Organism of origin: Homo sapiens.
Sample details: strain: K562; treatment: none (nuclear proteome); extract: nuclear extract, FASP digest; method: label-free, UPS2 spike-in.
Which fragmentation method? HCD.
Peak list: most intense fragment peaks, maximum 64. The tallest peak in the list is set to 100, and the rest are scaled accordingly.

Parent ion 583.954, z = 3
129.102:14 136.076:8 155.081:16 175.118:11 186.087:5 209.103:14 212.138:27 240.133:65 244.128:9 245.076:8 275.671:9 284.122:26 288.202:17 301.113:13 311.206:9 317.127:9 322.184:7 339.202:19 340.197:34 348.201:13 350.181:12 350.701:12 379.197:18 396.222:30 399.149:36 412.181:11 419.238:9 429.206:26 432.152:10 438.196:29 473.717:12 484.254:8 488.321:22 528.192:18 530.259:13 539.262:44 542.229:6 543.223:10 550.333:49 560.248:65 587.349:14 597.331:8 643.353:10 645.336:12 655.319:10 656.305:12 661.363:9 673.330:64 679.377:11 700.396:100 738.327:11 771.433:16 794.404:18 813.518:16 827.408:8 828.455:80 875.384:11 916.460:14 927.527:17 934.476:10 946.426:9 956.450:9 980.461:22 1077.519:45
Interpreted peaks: 340.197 (y3), 550.333 (y5), 275.671 (y5 2+), 679.377 (y6), 794.404 (y7), 980.461 (y9), 1077.519 (y10), 539.262 (y10 2+), 244.128 (b2), 429.206 (b4), 560.248 (b5), 673.330 (b6), 827.408 (b8), 956.450 (b9), 322.184 (y3-H2O), 661.363 (y6-H2O), 530.259 (y10-H2O 2+), 284.122 (b3-NH3), 412.181 (b4-NH3), 543.223 (b5-NH3), 655.319 (b6-H2O), 656.305 (b6-NH3), 645.336 (a6), 301.113 (internal-DGQ), 317.127 (internal-GQM), 348.201 (internal-PLH), 399.149 (internal-PGED), 419.238 (internal-PLHA), 432.152 (internal-DGQM), 528.192 (internal-PGEDE)
Peptide candidates:
1. KDGQMLPGEDEPLHAL (0.99)
Formula: C75H120N20O26S | Calculated monoisotopic mass: 1748.8403 Da | Neutral mass: 1748.840 Da | Residues the ladder does not order: K1-D2, G3-Q4, P12-L13, H14-L16